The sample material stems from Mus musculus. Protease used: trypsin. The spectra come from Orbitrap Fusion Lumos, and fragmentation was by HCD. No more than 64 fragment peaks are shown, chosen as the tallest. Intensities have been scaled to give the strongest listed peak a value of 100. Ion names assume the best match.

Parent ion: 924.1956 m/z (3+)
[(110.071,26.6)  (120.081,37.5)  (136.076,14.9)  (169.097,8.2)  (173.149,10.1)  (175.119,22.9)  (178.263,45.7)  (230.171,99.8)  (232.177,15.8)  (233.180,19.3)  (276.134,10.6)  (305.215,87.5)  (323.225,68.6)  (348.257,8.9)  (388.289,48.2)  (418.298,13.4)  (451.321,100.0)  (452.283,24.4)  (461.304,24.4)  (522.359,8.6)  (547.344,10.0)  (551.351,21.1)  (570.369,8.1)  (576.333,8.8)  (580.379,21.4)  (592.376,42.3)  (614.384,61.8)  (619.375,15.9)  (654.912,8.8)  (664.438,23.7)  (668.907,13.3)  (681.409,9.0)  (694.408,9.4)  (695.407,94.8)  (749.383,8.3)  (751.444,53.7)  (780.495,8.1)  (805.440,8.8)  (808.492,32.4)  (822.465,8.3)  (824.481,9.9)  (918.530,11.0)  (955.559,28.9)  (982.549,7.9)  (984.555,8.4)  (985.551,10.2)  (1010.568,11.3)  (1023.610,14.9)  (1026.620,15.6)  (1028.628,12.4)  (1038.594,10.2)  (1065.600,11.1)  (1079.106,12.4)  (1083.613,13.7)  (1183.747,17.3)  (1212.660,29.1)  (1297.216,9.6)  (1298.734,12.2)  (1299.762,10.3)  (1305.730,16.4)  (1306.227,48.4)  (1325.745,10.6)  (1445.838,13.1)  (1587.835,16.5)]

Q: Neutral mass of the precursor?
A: The expression (m/z − 1.00728) × 3 evaluates to 2769.565 Da.

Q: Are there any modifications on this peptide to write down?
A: Yes, this peptide has a TMTpro tag on K2, a TMTpro tag on K11 and a TMTpro tag on K14.

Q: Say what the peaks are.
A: 451.321 is y1 +K(tmtpro) | 614.384 is y2 +Y | 751.444 is y3 +H | 1183.747 is y4 +K(tmtpro) | 592.376 is y4++ | 1445.838 is y6 +FD | 1038.594 is y11++ | 580.379 is b2 +FK(tmtpro) | 695.407 is b3 +D | 808.492 is b4 +I | 955.559 is b5 +F | 1083.613 is b6 +Q | 1212.660 is b7 +E | 1325.745 is b8 +I | 1587.835 is b10 +FD | 1010.568 is b11++ +K(tmtpro) | 1079.106 is b12++ +H | 1065.600 is b6-H2O | 780.495 is a4 | 918.530 is parent-NH3+++ | 276.134 is internal FQ | 570.369 is internal K(tmtpro)H | 110.071 is imm H | 120.081 is imm F | 136.076 is imm Y | 305.215 is tag ion

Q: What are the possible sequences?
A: FK(tmtpro)DIFQEIFDK(tmtpro)HYK(tmtpro) 99%

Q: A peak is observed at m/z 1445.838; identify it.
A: The peak at m/z 1445.838 is the ion y6, which here means the last 6 residues (FDKHYK), charge 1+.

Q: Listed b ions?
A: b2, b3, b4, b5, b6, b7, b8, b10, b11 and b12.